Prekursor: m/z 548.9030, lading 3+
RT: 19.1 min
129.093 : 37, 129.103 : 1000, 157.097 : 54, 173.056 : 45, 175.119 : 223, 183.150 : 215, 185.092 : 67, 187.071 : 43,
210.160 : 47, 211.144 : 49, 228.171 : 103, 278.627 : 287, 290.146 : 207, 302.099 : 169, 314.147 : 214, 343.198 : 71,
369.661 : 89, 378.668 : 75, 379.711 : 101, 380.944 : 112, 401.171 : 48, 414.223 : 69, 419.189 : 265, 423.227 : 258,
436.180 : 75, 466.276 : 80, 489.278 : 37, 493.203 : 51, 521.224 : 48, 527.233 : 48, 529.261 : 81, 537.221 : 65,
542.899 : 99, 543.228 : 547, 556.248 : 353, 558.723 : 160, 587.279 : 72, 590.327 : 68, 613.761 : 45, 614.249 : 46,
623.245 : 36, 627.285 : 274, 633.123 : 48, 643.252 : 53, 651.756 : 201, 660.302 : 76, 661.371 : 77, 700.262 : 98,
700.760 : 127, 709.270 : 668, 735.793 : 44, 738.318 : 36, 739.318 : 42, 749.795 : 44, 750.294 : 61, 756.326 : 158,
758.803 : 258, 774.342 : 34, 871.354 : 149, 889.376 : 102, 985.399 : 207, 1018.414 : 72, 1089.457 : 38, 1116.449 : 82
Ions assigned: y1 (175.119); y2 (290.146); y3 (419.189); y4 (556.248); y4++ (278.627); y5 (627.285); y5++ (314.147); y6 (756.326); y6++ (378.668); y7 (871.354); y7++ (436.180); y8 (985.399); y8++ (493.203); y9 (1116.449); y9++ (558.723); y10++ (623.245); y11++ (651.756); y12++ (709.270); y13++ (758.803); b2 (228.171); b3 (343.198); b5 (529.261); b6 (660.302); b7 (774.342); b8 (889.376); b9 (1018.414); b10 (1089.457); b11++ (613.761); b13++ (735.793); y6-H2O (738.318); y6-H2O++ (369.661); y12-H2O++ (700.262); y12-NH3++ (700.760); y13-H2O++ (749.795); y13-NH3++ (750.294); b2-H2O (210.160); b2-NH3 (211.144); prec-H2O+++ (542.899); prec-NH3+++ (543.228); internal-DG (173.056); internal-GE (187.071); internal-DGE (302.099)
Peptide candidates:
* KVDGEMNDEAHEDR (99%)
Mods: none; Molecular formula: C64H101N21O28S; Matched intensity: 70%; Bond coverage: 13 of 13; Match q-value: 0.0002; Observed mass: 1643.687 Da

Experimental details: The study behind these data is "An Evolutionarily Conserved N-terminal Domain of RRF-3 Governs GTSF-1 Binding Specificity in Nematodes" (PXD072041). Species in the dataset: Caenorhabditis briggsae and Pristionchus pacificus. Sample details: material: whole animals (gravid adults); genotype: wild type; treatment: IgG control (rabbit IgG); time: adult; extract: immunoprecipitation. The digesting enzyme was trypsin. Instrument and fragmentation method: Q Exactive Plus, HCD.